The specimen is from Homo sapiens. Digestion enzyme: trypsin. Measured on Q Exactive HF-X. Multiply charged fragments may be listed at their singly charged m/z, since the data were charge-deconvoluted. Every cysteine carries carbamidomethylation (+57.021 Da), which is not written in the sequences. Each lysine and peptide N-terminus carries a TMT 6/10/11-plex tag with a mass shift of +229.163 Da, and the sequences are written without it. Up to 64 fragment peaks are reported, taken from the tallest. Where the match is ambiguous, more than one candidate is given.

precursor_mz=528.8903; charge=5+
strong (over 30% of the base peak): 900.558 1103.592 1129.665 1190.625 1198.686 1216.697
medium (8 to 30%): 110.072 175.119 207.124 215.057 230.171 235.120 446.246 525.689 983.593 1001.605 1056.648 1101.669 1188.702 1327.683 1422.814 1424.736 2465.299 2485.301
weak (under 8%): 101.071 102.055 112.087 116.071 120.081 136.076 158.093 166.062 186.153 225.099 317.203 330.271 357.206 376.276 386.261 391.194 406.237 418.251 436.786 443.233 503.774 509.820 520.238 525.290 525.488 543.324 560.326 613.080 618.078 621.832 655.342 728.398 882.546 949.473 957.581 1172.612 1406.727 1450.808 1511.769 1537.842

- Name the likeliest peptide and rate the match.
  SEPKTQSPHSPKEESER, 99%

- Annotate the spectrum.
    1103.592 y7+
  1216.697 b7+
  1190.625 y8+
  900.558 b4+
  1129.665 b6+
  1198.686 b7-H2O+
  110.072 H immonium
  175.119 y1+
  1327.683 y9+
  1188.702 a7+
  1001.605 b5+
  230.171 cleaved tag
  1424.736 y10+
  235.120 int(PH)
  446.246 b2+
  1101.669 a6+
  983.593 b5-H2O+
  207.124 int(PH-CO)
  1422.814 a9+
  525.689 prec-NH3^5 M+1
  525.290 prec-H2O^5
  1450.808 b9+
  882.546 b4-H2O+
  1172.612 y8-H2O+
  525.488 prec-NH3^5
  1511.769 y11+
  1406.727 y10-H2O+
  391.194 y3+
  101.071 Q immonium
  1537.842 b10+
  520.238 y4+
  503.774 y6++
  225.099 int(HS)
  112.087 R-NH3 immonium
  443.233 y9+++
  655.342 y9-H2O++
  102.055 E immonium
  317.203 b1+
  418.251 a2+
  158.093 y1-NH3+